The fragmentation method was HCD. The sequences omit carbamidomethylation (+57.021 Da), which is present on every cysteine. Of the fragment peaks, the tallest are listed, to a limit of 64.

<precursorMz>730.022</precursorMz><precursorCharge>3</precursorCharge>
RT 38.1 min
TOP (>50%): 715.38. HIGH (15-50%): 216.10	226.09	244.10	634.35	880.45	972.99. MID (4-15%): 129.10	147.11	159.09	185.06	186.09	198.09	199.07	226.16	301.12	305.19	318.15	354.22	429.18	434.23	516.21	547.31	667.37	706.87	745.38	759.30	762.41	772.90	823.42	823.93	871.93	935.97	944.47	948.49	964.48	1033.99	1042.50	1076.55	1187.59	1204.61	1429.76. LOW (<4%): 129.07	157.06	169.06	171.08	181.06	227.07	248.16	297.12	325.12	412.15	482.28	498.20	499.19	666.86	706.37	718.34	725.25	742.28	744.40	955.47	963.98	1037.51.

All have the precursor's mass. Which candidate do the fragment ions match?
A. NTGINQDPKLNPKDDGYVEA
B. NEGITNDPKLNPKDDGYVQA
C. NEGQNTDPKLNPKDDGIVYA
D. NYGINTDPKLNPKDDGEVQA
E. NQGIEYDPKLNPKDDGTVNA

C
Matches among the b and y ions: 3 for A, 5 for B, 14 for C, 2 for D and 1 for E.

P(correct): 99%
Explained peaks: {"a2": 216.10, "b2-H2O": 226.09, "b2-NH3": 227.07, "b2": 244.10, "b3": 301.12, "b4-NH3": 412.15, "b4": 429.18, "y12++": 666.86, "y12++ isotope": 667.37, "y13-H2O++": 706.37, "y13-NH3++": 706.87, "y13++": 715.38, "b7-NH3": 742.28, "b7": 759.30, "y14++": 772.90, "y15++": 823.42, "y15++ isotope": 823.93, "y16-NH3++": 871.93, "y8": 880.45, "y17-NH3++": 935.97, "y17++": 944.47, "y18-H2O++": 963.98, "y18-NH3++": 964.48, "y18++": 972.99, "y19++": 1037.51, "y11-NH3": 1187.59, "y11": 1204.61, "y13": 1429.76}